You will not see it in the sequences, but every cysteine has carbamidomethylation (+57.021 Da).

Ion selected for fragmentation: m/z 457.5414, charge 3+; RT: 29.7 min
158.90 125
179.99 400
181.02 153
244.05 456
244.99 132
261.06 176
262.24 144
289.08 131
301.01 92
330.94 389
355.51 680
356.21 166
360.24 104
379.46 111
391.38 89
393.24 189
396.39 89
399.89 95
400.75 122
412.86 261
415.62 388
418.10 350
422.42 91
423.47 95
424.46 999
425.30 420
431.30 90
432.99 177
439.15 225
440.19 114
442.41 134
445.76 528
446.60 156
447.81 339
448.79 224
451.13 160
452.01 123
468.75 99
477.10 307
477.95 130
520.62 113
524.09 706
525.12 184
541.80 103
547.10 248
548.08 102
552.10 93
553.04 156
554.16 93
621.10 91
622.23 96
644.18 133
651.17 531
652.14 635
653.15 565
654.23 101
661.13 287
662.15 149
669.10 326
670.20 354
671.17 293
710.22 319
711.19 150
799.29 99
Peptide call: HGESLWNQ[Deamidated]ENR
ID confidence: strong, 90%
Mass error: +0.9 ppm
Matched intensity: 35%
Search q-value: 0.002
Assigned peaks: y6^2 424.46, b5 or y8^2 524.09, b6^2 355.51, y5^2 330.94, y3 418.10, b6 710.22, b8^2 477.10, y5 661.13, b7^2 412.86, y4 547.10, b6+i 711.19, y5+i 662.15, y2 289.08, W immonium 158.90, b9^2 541.80, y4+i 548.08

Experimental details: Digest: trypsin. Peptides were fragmented with CID. Fragment tolerance: 0.5 m/z.